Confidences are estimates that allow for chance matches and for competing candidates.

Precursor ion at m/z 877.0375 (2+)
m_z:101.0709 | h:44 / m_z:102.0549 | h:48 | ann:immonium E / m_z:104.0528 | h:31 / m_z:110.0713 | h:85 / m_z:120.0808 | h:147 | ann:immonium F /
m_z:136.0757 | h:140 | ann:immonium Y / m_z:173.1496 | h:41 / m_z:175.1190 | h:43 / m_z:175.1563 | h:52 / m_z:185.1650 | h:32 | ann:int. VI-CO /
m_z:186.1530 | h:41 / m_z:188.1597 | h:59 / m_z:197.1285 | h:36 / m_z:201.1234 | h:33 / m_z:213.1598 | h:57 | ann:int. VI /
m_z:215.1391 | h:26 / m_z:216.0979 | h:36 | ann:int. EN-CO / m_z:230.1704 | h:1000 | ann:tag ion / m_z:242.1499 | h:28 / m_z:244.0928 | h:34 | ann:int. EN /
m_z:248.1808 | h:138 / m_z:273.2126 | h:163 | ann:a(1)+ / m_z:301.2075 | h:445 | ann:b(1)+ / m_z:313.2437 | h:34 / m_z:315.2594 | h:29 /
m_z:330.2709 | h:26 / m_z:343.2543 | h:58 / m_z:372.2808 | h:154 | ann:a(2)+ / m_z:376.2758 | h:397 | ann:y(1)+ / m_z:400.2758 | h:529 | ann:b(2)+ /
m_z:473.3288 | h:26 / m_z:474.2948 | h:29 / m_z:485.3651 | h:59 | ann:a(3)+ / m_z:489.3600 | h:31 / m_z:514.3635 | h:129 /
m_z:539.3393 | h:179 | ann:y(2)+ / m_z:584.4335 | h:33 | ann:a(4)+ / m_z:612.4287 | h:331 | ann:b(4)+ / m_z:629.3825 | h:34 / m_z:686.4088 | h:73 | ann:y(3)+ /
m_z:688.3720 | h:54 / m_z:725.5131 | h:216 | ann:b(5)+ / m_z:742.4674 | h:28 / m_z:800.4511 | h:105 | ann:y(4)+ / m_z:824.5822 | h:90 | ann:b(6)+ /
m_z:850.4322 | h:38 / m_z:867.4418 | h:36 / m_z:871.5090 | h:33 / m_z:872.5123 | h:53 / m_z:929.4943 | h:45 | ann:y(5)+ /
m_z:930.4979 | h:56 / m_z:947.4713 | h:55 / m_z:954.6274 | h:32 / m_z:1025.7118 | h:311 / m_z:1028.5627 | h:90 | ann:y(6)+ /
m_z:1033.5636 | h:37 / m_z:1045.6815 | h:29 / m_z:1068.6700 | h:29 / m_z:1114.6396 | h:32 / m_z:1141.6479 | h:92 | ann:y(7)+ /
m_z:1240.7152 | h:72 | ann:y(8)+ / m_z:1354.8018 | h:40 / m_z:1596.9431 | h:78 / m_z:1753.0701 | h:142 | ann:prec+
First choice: [TMT6plex]-AVIVLVENFYK[TMT6plex] (confident)
Modified residues: a TMT 6/10/11-plex tag on the N-terminus and a TMT 6/10/11-plex tag on K11; Molecular formula: C79[13C]8H139N15[15N]2O20; Calculated mass: 1752.0591 Da; Share of listed intensity explained: 70%; From protein: Protein S100-A16 (S100A16, Q96FQ6); Position in protein: 11-21; Protein's organism: Homo sapiens; Observed mass: 1752.060 Da; Residues the ladder does not order: none

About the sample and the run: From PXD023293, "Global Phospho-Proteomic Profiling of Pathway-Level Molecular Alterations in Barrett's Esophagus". The biological source of the sample is Homo sapiens. Experimental condition: material: esophageal biopsy; multiplexed: Barrett's esophagus, paired adjacent normal and non-Barrett's control biopsies. The protease here was trypsin. Instrument | Q Exactive HF-X. Fragment peaks have been charge-reduced to 1+ wherever their charge could be determined.